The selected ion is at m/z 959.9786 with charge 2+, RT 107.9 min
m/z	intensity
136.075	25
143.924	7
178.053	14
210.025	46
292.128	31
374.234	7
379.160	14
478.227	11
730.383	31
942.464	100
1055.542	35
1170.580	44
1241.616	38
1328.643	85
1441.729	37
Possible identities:
* VSYQLSADLPDLQQADR (high)
Chemical formula: C82H131N23O30 | Bond coverage: 7 of 16 | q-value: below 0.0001
Ion assignments: [(136.075, "Imm-Y"), (292.128, "internal-YQ"), (379.160, "internal-SYQ"), (478.227, "b4"), (730.383, "y6"), (942.464, "y8"), (1055.542, "y9"), (1170.580, "y10"), (1241.616, "y11"), (1328.643, "y12"), (1441.729, "y13")]

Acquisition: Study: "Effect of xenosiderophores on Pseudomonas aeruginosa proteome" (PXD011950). The biological source of the sample is Pseudomonas aeruginosa PAO1. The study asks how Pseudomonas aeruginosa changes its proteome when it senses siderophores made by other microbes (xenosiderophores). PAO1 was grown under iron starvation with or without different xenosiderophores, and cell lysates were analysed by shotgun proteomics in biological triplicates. Protease: trypsin. Measurements were performed with Q Exactive as the instrument.